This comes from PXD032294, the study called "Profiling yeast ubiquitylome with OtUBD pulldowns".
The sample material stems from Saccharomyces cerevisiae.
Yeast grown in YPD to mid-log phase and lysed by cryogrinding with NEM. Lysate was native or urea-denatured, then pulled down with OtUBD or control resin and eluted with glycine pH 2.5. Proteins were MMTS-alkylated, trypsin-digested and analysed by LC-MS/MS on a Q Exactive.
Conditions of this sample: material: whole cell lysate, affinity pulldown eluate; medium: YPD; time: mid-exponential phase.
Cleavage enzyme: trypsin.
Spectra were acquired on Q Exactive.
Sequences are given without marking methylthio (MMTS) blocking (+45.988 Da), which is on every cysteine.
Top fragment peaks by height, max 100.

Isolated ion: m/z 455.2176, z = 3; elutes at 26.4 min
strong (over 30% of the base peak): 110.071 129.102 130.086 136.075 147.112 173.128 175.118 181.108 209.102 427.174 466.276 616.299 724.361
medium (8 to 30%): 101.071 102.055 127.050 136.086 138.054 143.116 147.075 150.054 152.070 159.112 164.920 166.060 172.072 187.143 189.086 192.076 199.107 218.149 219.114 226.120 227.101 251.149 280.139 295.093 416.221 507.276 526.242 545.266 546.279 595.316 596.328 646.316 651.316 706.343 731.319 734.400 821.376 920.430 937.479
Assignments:
y1 +R: 175.118
y3 +YK: 466.276
y4 +E: 595.316
y5 +E: 724.361
b2 +AH: 209.102
b3 +A: 280.139
b4 +M(ox): 427.174
b5 +V: 526.242
y5-H2O: 706.343
y6-NH3: 821.376
a2: 181.108
E immonium: 102.055
H immonium: 110.071
Y immonium: 136.075
ID: AHAM(ox)VNEEYKR - 99%
Mods: oxidation on M4
Theoretical neutral mass: 1362.6350 Da
Precursor mass error: -3.0 ppm
Explained intensity: 42%
Cleavages seen: 8 of 10
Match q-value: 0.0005
Protein's organism: Saccharomyces cerevisiae
Precursor neutral mass: 1362.631 Da
Order taken from the database: A1-H2, Y9-K10